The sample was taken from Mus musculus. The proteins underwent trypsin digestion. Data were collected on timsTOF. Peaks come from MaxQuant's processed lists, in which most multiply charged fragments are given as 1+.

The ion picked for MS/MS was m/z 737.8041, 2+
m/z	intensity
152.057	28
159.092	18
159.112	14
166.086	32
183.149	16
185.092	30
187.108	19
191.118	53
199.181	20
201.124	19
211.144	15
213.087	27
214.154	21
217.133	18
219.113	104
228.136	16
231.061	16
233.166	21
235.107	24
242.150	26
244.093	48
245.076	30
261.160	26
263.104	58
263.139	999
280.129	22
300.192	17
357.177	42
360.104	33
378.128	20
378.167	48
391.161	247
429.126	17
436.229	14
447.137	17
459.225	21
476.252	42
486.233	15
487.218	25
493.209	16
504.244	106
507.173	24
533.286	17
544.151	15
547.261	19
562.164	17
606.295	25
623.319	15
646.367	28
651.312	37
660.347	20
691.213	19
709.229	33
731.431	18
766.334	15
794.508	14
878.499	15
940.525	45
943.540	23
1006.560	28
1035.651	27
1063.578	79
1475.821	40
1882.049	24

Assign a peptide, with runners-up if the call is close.
FDQLFDDESDPF
Probability correct: 0.99
Not ruled out: nothing close

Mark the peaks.
y(1) +F (166.086), y(2) +P (263.139), y(3) +D (378.167), b(2) +FD (263.104), b(3) +Q (391.161), b(4) +L (504.244), b(5) +F (651.312), b(6) +D (766.334), b(4)-18 (486.233), b(4)-17 (487.218), a(2) (235.107), a(4) (476.252), a(5) (623.319), int DP-28 (185.092), int DP (213.087), int QL-28 (214.154), int DD (231.061), int LF-28 (233.166), int QL (242.150), int DQ (244.093), int DE (245.076), int LF (261.160), int DQL (357.177), int DDE (360.104), int FDD (378.128), int DDES (447.137), int FDDE (507.173)

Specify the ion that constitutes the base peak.
Peak m/z 263.139 -> y(2): the last 2 residues (PF), charge 1+.